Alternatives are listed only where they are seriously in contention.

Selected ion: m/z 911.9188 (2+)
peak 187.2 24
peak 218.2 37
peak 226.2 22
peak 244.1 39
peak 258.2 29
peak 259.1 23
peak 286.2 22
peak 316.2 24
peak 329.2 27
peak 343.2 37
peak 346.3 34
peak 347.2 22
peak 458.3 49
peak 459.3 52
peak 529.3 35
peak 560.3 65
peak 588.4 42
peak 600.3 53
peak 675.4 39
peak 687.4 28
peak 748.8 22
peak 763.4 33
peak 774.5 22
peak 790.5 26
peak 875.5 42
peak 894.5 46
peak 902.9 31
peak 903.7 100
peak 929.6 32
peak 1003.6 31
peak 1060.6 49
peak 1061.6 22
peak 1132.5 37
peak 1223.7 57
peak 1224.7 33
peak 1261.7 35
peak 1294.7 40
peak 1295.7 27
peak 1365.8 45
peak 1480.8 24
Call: VGEEFEEQTVDGRPCK
ID confidence: confident, 98%
Not ruled out: none close
Formula: C76H119N21O29S | Cleavages seen: 9 of 15 | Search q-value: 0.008 | Precursor neutral mass: 1821.823 Da | Stretches of unproven order: V1-E3, E4-F5, G12-R13, P14-K16
Ion assignments: 347.2 y3+; 560.3 y5+; 675.4 y6+; 774.5 y7+; 875.5 y8+; 1003.6 y9+; 1132.5 y10+; 1261.7 y11+; 286.2 b3+; 329.2 y3-H2O+; 258.2 a3+; 902.9 precursor-H2O++

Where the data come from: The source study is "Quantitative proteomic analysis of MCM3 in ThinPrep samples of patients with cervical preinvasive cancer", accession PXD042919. The material is from Homo sapiens. Proteolytic enzyme: trypsin. Fragment masses are of low resolution, good to about 0.5 m/z.